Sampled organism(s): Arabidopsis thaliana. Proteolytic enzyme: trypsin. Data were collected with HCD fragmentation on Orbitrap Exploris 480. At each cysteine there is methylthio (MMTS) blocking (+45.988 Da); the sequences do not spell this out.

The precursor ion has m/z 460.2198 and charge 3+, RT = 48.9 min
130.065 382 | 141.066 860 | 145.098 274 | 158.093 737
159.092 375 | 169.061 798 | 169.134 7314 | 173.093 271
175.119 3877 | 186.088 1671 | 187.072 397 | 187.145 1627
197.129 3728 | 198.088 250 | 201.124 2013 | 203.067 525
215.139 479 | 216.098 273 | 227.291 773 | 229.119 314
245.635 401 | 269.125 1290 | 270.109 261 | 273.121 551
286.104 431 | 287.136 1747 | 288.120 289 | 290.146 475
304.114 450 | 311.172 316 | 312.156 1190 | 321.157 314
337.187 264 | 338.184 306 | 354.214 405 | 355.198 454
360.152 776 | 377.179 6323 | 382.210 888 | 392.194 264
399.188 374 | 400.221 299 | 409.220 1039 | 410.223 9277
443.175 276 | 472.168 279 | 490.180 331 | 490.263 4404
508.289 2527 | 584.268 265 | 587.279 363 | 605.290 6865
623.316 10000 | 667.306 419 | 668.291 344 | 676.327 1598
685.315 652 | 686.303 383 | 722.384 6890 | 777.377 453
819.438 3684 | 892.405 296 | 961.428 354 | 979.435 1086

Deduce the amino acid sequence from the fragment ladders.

Precursor at m/z 460.2198 and 3+, hence neutral mass 1377.638 Da.

Reading from the C-terminal end, the y series starts at water plus a proton (19.018):
y1 175.119: +156.101 = R
y2 290.146: +115.027 = D
y3 377.179: +87.033 = S
y4 490.263: +113.084 = L/I
y5 605.290: +115.027 = D
y6 676.327: +71.037 = A
y7 777.377: +101.050 = T
y8 892.405: +115.028 = D
y9 979.435: +87.030 = S
MH+ - last y ion: 399.21 = a gap (residues unknown)

b series read N-terminus first; origin at a proton (1.007):
b2 186.088: +185.081 = possibly A + N, or G + Q (order not shown)
b3 287.136: +101.048 = T
b4 400.221: +113.085 = L/I

These singly charged ions give only part of the sequence: <gap 185.081>TLSDTADLSDR. Mass does not tell L from I, so L stands for either.

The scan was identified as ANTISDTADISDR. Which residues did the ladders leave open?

AN weighs 185.080, for the gap of 185.081.
Total: 1377.637 Da calculated, 1377.638 Da from the precursor.

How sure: 99%
Peak annotations: 158.093 a2 | 169.061 b2-17 | 175.119 y1 | 186.088 b2 | 245.635 y4(2+) | 269.125 b3-18 | 270.109 b3-17 | 273.121 y2-17 | 286.104 internal-SDT-18 | 287.136 b3 | 288.120 internal-DTA | 290.146 y2 | 304.114 internal-SDT | 360.152 y3-17 | 377.179 y3 | 382.210 b4-18 | 400.221 b4 | 490.263 y4 | 584.268 b6-18 | 587.279 y5-18 | 605.290 y5 | 676.327 y6 | 685.315 b7-18 | 686.303 b7-17 | 777.377 y7 | 892.405 y8 | 961.428 y9-18 | 979.435 y9